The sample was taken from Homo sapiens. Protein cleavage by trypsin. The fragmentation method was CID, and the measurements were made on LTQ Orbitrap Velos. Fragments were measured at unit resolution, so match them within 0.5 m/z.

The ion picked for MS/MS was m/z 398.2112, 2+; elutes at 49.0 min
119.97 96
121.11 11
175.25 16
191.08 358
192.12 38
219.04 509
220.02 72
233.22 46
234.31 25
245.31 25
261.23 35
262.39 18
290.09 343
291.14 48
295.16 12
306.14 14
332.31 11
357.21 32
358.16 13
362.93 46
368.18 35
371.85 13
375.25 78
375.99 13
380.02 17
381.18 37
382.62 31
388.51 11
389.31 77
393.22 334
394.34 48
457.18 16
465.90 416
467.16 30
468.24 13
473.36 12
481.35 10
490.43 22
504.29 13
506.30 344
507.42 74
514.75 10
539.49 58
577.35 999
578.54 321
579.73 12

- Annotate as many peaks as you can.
  Imm-F at 119.97, a2 at 191.08, b2 at 219.04, b3 at 290.09, precursor-H2O++ at 389.31, y3 at 393.22, y3 M+1 at 394.34, b5 at 490.43, y4 at 506.30, y4 M+1 at 507.42, y5 at 577.35, y5 M+1 at 578.54

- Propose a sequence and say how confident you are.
  * AFAISMR (0.99)